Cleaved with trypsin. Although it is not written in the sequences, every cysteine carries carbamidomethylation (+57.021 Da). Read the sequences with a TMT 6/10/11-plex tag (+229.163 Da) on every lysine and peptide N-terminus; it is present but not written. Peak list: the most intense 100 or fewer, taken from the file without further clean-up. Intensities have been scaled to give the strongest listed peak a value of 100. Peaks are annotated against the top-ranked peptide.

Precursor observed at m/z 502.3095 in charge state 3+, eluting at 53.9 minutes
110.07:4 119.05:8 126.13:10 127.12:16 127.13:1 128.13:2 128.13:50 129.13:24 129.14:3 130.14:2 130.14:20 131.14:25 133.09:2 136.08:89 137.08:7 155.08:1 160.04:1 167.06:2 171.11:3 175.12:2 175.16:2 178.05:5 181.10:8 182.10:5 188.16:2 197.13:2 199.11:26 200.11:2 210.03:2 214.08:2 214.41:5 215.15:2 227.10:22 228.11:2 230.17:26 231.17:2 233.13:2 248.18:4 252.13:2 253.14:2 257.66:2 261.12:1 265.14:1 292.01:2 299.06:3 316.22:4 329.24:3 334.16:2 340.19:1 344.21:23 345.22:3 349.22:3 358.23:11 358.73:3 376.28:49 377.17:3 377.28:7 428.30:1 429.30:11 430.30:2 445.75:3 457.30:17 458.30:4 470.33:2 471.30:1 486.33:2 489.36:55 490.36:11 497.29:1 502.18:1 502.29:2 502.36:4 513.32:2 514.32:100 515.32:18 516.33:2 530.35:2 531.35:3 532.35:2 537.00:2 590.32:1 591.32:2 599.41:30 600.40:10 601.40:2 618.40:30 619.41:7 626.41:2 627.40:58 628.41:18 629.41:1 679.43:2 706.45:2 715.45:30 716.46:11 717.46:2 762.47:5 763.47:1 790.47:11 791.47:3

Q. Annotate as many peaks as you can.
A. 376.28 = y1; 489.36 = y2; 618.40 = y3; 715.45 = y4; 358.23 = y4++; 344.21 = b1; 457.30 = b2; 514.32 = b3; 627.40 = b4; 790.47 = b5; 349.22 = y4-H2O++; 497.29 = b3-NH3; 316.22 = a1; 429.30 = a2; 486.33 = a3; 599.41 = a4; 762.47 = a5; 171.11 = int IG; 199.11 = int PE-CO; 227.10 = int PE; 233.13 = int YP-CO; 261.12 = int YP; 340.19 = int PEI; 136.08 = imm. Y; 230.17 = whole tag; 126.13 = reporter ion; 127.12 = reporter ion; 127.13 = reporter ion; 128.13 = reporter ion; 128.13 = reporter ion; 129.13 = reporter ion; 129.14 = reporter ion; 130.14 = reporter ion; 130.14 = reporter ion; 131.14 = reporter ion; 137.08 = imm. Y iso1; 200.11 = int PE-CO iso1; 228.11 = int PE iso1; 231.17 = whole tag iso1; 345.22 = b1 iso1; 358.73 = y4++ iso1; 377.28 = y1 iso1; 430.30 = a2 iso1; 458.30 = b2 iso1; 490.36 = y2 iso1; 515.32 = b3 iso1; 516.33 = b3 iso2; 619.41 = y3 iso1; 628.41 = b4 iso1; 629.41 = b4 iso2; 716.46 = y4 iso1; 717.46 = y4 iso2; 763.47 = a5 iso1; 791.47 = b5 iso1

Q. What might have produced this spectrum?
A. NIGIYPEIK
ID confidence: near certain
Could also be: nothing close

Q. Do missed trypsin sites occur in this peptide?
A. No, none.